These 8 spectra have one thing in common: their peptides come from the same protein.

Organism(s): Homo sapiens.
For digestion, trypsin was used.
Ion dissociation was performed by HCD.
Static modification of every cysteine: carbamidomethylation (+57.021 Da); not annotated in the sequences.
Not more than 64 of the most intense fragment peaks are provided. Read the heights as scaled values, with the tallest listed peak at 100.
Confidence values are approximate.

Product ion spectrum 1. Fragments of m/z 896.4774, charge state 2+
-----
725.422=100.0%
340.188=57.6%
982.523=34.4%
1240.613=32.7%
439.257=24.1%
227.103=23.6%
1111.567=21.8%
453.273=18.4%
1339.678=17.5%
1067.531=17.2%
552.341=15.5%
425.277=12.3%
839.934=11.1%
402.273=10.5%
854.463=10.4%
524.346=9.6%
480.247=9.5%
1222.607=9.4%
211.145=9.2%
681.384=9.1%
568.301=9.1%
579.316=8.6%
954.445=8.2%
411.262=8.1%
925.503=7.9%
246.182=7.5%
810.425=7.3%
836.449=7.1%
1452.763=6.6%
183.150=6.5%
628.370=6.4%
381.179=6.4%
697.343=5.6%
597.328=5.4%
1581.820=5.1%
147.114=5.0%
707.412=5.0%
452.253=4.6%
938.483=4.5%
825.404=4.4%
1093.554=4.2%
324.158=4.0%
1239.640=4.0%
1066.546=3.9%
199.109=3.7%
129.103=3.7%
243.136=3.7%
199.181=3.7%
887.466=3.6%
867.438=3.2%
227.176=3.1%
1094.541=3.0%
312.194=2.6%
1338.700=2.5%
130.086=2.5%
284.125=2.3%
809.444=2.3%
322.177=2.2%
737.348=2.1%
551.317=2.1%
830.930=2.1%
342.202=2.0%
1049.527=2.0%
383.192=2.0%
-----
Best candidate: IPELVQ[Deamidated]EGAEPPEGVVK (99%)
Annotated peaks: 725.422 = y7, 340.188 = b3, 982.523 = y10, 1240.613 = y12, 439.257 = int. PELV, 227.103 = int. PE, 1111.567 = y11, 453.273 = b4, 1339.678 = y13, 1067.531 = b10, 552.341 = b5, 425.277 = a4, 839.934 = y16++, 402.273 = y4, 854.463 = y8, 524.346 = a5, 480.247 = int. PPEGV, 1222.607 = y12-H2O, 211.145 = b2, 681.384 = b6, 568.301 = int. PELVQ[Deamidated], 579.316 = int. PPEGVV, 925.503 = y9, 246.182 = y2, 810.425 = b7, 836.449 = y8-H2O, 1452.763 = y14, 183.150 = a2, 628.370 = y6, 381.179 = int. PPEG, 697.343 = int. PELVQ[Deamidated]E, 1581.820 = y15, 147.114 = y1, 707.412 = y7-H2O, 938.483 = b9, 1093.554 = y11-H2O, 324.158 = int. EPP, 199.109 = int. PE-CO, 129.103 = y1-H2O, 243.136 = int. EL, 887.466 = p-H2O++, 1094.541 = y11-NH3, 312.194 = a3, 130.086 = y1-NH3, 284.125 = int. PEG, 322.177 = b3-H2O, 830.930 = y16-H2O++, 342.202 = int. ELV, 1049.527 = b10-H2O, 383.192 = int. PEGV

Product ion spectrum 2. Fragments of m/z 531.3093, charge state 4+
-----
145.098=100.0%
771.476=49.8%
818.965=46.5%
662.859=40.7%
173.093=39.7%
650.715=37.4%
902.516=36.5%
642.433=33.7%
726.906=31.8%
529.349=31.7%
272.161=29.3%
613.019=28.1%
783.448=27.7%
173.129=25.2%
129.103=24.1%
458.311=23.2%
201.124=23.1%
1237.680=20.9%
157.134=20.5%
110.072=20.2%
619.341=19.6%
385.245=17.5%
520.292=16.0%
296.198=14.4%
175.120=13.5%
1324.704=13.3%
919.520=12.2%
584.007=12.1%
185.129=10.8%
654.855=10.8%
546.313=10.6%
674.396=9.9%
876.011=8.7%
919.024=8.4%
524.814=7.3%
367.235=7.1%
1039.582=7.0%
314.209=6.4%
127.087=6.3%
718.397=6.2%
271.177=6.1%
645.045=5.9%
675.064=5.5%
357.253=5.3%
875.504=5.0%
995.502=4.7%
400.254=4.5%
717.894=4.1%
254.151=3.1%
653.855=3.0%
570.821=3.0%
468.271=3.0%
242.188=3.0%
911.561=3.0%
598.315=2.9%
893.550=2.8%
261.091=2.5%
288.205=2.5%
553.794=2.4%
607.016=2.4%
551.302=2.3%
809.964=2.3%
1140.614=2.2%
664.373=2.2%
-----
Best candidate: TALSIALKSPTHMEIAGLLR (99%)
Annotated peaks: 145.098 = a2, 771.476 = y7, 818.965 = y15++, 662.859 = y12++, 173.093 = b2, 650.715 = y18+++, 902.516 = y8, 642.433 = y6, 726.906 = y13++, 529.349 = y5, 272.161 = int. ALS, 613.019 = y17+++, 783.448 = y14++, 173.129 = int. LS-CO, 458.311 = y4, 201.124 = int. LS, 1237.680 = y11, 157.134 = int. AL-CO, 110.072 = Imm-H, 619.341 = y11++, 385.245 = int. ALSI, 520.292 = y9++, 296.198 = int. LSI-H2O, 175.120 = y1, 1324.704 = y12, 919.520 = y17++ M+1, 584.007 = y16+++, 185.129 = int. AL, 546.313 = y15+++, 674.396 = y19+++, 876.011 = y16++ M+1, 919.024 = y17++, 1039.582 = y9, 314.209 = int. LSI, 718.397 = y13-NH3++, 271.177 = y2-NH3, 875.504 = y16++, 400.254 = int. ALKS, 717.894 = y13-H2O++, 254.151 = int. ALS-H2O, 653.855 = y12-H2O++, 570.821 = y10++, 242.188 = int. LK, 261.091 = int. ME, 288.205 = y2, 809.964 = y15-H2O++, 1140.614 = y10

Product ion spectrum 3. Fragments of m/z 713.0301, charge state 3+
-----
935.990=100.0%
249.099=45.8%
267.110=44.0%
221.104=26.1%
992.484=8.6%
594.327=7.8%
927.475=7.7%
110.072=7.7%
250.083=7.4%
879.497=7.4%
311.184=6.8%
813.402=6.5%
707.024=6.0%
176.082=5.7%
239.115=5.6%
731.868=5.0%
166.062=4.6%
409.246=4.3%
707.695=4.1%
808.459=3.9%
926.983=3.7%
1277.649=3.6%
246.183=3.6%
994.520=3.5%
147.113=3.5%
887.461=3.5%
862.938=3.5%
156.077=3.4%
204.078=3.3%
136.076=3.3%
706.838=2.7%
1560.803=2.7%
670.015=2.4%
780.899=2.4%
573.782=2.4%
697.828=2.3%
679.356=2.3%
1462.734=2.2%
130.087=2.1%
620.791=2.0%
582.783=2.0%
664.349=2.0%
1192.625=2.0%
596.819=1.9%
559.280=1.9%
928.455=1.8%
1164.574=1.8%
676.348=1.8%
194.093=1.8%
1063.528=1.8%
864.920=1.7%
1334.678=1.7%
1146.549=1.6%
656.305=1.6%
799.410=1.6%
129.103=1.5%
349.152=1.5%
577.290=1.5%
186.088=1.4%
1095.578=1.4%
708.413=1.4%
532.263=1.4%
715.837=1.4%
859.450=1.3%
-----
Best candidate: EHPGRPPSSPTDATIGQYVK (99%)
Annotated peaks: 935.990 = y18++, 249.099 = b2-H2O, 267.110 = b2, 594.327 = y5, 927.475 = y18-NH3++, 110.072 = Imm-H, 879.497 = y8, 311.184 = int. PGR, 707.024 = p-H2O+++, 239.115 = a2, 409.246 = y3, 808.459 = y7, 926.983 = y18-H2O++, 246.183 = y2, 994.520 = y9, 147.113 = y1, 887.461 = y17++, 136.076 = Imm-Y, 706.838 = b14-H2O++, 1560.803 = y15, 670.015 = y19+++, 780.899 = y15++, 130.087 = y1-NH3, 620.791 = b12-H2O++, 1192.625 = y11, 596.819 = y11++, 559.280 = b5-H2O, 864.920 = b17++, 656.305 = b13-H2O++, 129.103 = y1-H2O, 349.152 = int. GQY, 577.290 = b5, 186.088 = int. GQ, 1095.578 = y10, 715.837 = b14++

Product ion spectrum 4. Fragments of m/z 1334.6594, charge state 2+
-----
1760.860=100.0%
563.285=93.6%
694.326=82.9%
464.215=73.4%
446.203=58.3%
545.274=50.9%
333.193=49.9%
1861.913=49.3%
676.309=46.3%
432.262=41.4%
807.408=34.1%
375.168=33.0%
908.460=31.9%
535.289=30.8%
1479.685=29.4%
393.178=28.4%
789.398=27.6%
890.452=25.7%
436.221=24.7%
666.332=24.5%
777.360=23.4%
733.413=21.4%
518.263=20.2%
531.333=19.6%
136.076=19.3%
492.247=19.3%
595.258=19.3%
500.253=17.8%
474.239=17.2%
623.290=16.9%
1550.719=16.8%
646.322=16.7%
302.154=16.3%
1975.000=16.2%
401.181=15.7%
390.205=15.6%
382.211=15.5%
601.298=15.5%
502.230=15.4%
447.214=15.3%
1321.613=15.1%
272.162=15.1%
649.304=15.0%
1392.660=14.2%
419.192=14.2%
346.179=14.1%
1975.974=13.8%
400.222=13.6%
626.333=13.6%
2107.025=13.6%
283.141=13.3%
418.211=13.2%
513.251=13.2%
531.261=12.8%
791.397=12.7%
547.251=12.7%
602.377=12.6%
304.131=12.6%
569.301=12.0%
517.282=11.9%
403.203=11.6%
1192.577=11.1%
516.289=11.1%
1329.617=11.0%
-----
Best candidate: AGYTAVMITPLASAETNEDMAVVWK (99%)
Annotated peaks: 1760.860 = y16, 563.285 = b6, 694.326 = b7, 464.215 = b5, 446.203 = b5-H2O, 545.274 = b6-H2O, 333.193 = y2, 1861.913 = y17, 676.309 = b7-H2O, 432.262 = y3, 807.408 = b8, 375.168 = b4-H2O, 908.460 = b9, 535.289 = a6, 1479.685 = y13, 393.178 = b4, 789.398 = b8-H2O, 890.452 = b9-H2O, 436.221 = a5, 666.332 = a7, 733.413 = y6, 531.333 = y4, 136.076 = Imm-Y, 1550.719 = y14, 302.154 = int. AVM, 1975.000 = y18, 1321.613 = y11, 272.162 = int. TAV, 1392.660 = y12, 346.179 = int. MIT, 602.377 = y5, 403.203 = int. TAVM, 1192.577 = y10

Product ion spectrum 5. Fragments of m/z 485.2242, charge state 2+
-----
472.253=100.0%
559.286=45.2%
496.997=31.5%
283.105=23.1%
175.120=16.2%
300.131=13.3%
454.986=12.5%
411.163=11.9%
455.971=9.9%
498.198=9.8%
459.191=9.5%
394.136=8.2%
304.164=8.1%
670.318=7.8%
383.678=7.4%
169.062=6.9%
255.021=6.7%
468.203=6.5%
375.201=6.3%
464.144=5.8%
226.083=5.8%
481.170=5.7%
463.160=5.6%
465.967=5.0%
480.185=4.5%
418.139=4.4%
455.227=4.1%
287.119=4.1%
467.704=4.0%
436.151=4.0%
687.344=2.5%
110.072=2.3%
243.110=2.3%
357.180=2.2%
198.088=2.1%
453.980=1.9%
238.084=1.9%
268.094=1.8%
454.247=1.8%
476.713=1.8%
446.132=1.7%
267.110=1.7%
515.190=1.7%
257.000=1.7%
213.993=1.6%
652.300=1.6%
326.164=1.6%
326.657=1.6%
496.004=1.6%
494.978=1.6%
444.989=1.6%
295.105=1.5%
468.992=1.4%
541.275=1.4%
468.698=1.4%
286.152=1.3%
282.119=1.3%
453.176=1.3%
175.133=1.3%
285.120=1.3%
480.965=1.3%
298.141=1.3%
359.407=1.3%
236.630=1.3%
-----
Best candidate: [Gln->pyro-Glu]-QGNQSPAER (99%)
Annotated peaks: 472.253 = y4, 559.286 = y5, 283.105 = b3, 175.120 = y1, 300.131 = int. GNQ, 411.163 = b4, 498.198 = b5, 394.136 = b4-NH3, 304.164 = y2, 670.318 = y6-NH3, 169.062 = b2, 375.201 = y3, 481.170 = b5-NH3, 480.185 = b5-H2O, 455.227 = y4-NH3, 687.344 = y6, 243.110 = int. NQ, 454.247 = y4-H2O, 476.713 = p-NH3++, 541.275 = y5-H2O, 286.152 = y2-H2O, 298.141 = int. PAE, 236.630 = y4++

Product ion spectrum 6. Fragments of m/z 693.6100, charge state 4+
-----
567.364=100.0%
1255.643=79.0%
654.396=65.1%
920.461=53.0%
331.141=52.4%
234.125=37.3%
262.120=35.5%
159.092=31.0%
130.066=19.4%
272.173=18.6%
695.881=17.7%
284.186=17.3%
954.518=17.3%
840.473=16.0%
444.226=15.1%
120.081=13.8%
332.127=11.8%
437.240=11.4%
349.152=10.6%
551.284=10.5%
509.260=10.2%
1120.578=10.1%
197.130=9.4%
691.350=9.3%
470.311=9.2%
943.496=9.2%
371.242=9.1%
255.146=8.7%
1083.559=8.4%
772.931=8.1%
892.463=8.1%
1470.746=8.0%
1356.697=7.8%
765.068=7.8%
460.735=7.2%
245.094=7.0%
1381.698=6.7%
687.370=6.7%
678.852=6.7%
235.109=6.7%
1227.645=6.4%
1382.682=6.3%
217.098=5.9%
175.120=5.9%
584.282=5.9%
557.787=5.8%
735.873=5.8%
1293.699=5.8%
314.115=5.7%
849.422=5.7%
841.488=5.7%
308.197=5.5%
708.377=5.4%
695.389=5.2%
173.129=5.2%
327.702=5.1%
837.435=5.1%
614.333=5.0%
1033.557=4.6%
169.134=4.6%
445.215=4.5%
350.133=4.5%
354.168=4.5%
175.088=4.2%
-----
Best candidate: NFSLPDSGARPPAAPPLQ[Deamidated]NWSPVVPR (90%)
Annotated peaks: 567.364 = y5, 654.396 = y6, 331.141 = b3-H2O, 234.125 = a2, 262.120 = b2, 159.092 = Imm-W, 272.173 = y2, 695.881 = y12++, 284.186 = y5++, 954.518 = y8, 840.473 = y7, 444.226 = b4-H2O, 120.081 = Imm-F, 332.127 = b3-NH3, 437.240 = int. PPLQ[Deamidated], 349.152 = b3, 551.284 = int. PPLQ[Deamidated]N, 197.130 = int. PV, 691.350 = b14++, 470.311 = y4, 371.242 = y3, 255.146 = y2-NH3, 1083.559 = y9, 245.094 = b2-NH3, 1381.698 = b14, 687.370 = y12-NH3++, 235.109 = int. FS, 217.098 = int. FS-H2O, 175.120 = y1, 584.282 = int. PDSGAR, 1293.699 = y11, 308.197 = int. PPL, 327.702 = y6++, 169.134 = int. PV-CO

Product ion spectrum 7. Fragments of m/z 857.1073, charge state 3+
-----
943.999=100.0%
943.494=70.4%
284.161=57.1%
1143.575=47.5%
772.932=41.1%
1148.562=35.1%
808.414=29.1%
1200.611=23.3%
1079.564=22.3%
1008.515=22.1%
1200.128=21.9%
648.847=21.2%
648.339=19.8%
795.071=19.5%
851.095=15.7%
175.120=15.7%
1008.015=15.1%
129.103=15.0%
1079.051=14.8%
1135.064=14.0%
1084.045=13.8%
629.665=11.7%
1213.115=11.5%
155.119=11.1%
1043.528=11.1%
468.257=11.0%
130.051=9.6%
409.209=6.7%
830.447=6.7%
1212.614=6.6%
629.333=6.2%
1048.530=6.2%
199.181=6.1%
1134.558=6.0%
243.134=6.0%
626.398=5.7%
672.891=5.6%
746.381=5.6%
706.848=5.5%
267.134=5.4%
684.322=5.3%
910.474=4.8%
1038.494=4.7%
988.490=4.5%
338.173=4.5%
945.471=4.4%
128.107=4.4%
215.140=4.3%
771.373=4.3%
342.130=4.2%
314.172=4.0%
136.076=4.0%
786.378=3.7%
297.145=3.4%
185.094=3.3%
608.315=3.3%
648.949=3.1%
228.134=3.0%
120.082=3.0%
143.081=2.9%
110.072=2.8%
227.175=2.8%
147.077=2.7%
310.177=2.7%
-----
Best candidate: [Acetyl]-QLEAAEPEDAELTFGSGRPQLLR (99%)
Annotated peaks: 943.999 = y17++ M+1, 943.494 = y17++, 284.161 = b2, 1143.575 = y21++, 772.932 = y14++, 1008.515 = y18++ M+1, 1200.128 = y22++, 851.095 = p-H2O+++, 175.120 = y1, 1008.015 = y18++, 1079.051 = y20++, 1135.064 = y21-NH3++, 1043.528 = y19++, 830.447 = y15++, 199.181 = int. LL-CO, 243.134 = int. LE, 626.398 = y5, 672.891 = y12++, 267.134 = b2-NH3, 684.322 = b6, 215.140 = int. LT, 342.130 = int. PED, 314.172 = int. LEA, 120.082 = Imm-F, 143.081 = a1, 227.175 = int. LL

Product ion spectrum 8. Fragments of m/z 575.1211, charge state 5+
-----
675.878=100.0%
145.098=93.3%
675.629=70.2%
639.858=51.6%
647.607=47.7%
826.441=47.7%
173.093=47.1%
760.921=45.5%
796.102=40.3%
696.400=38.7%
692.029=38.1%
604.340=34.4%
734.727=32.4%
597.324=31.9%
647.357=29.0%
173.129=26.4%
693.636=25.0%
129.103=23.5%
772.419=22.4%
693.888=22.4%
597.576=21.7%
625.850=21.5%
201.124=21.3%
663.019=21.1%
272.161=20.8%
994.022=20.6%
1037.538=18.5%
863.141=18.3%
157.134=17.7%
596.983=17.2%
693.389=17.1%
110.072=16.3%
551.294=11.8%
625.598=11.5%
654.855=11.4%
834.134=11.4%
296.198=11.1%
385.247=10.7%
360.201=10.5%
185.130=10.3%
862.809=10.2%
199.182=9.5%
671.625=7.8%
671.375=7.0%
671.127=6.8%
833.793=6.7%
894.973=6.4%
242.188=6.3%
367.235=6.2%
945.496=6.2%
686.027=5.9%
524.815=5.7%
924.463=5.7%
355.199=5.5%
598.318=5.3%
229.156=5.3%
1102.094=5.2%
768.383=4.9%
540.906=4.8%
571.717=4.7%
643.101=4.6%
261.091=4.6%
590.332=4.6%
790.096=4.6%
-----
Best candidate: TALSIALKSPTHMEIAGLLRAHAEQGR (99%)
Annotated peaks: 145.098 = a2, 639.858 = y12++, 826.441 = y15++, 173.093 = b2, 760.921 = y14++, 796.102 = y22+++, 696.400 = y13++, 692.029 = y19+++, 604.340 = y11++, 734.727 = y20+++, 597.324 = y16+++ M+1, 173.129 = int. LS-CO, 772.419 = y21+++, 201.124 = int. LS, 663.019 = y18+++, 272.161 = int. ALS, 994.022 = y18++, 1037.538 = y19++, 863.141 = y24+++ M+1, 157.134 = int. AL-CO, 596.983 = y16+++, 110.072 = Imm-H, 551.294 = y15+++, 834.134 = y23+++ M+1, 385.247 = int. ALSI, 360.201 = y3, 185.130 = int. AL, 862.809 = y24+++, 833.793 = y23+++, 894.973 = y16++, 242.188 = int. LK, 945.496 = y17++, 355.199 = b4-H2O, 768.383 = y7, 571.717 = p-NH3^5, 261.091 = int. ME

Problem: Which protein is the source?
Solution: KN motif and ankyrin repeat domain-containing protein 4 (KANK4, Q5T7N3).

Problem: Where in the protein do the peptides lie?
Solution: NFSLPDSGARPPAAPPLQNWSPVVPR (72-97), QLEAAEPEDAELTFGSGRPQLLR (139-161), IPELVQEGAEPPEGVVK (224-240), QGNQSPAER (463-471), EHPGRPPSSPTDATIGQYVK (546-565), AGYTAVMITPLASAETNEDMAVVWK (857-881), TALSIALKSPTHMEIAGLLR (965-984), TALSIALKSPTHMEIAGLLRAHAEQGR (965-991).

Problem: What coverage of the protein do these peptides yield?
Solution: The covered part amounts to 147 of 995 residues (15%).